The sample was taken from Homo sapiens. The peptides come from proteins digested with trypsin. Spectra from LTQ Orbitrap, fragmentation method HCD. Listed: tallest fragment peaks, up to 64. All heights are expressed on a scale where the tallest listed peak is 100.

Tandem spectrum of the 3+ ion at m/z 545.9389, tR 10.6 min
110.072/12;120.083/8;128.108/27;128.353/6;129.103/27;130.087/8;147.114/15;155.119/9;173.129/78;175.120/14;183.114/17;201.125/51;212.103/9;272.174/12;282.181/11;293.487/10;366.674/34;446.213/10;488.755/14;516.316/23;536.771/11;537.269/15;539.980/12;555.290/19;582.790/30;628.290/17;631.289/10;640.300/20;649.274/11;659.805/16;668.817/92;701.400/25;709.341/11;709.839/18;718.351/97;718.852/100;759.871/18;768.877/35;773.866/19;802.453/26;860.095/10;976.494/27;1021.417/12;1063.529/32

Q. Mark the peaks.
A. 147.114 is y1 +K; 516.316 is y5; 701.400 is y7 +GQ; 802.453 is y8 +T; 976.494 is y9 +C(pam); 488.755 is y9^2; 1063.529 is y10 +S; 582.790 is y11^2 +T; 640.300 is y12^2 +D; 668.817 is y13^2 +G; 446.213 is y13^3; 718.351 is y14^2 +V; 768.877 is y15^2 +T; 201.125 is b2 +VT; 129.103 is y1-H2O; 130.087 is y1-NH3; 659.805 is y13-H2O^2; 709.341 is y14-H2O^2; 709.839 is y14-NH3^2; 759.871 is y15-H2O^2; 183.114 is b2-H2O; 282.181 is b3-H2O; 173.129 is a2; 718.852 is y14^2+i

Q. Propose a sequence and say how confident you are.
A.
1) VTVGDTSC(pam)TGQGPSKK	0.90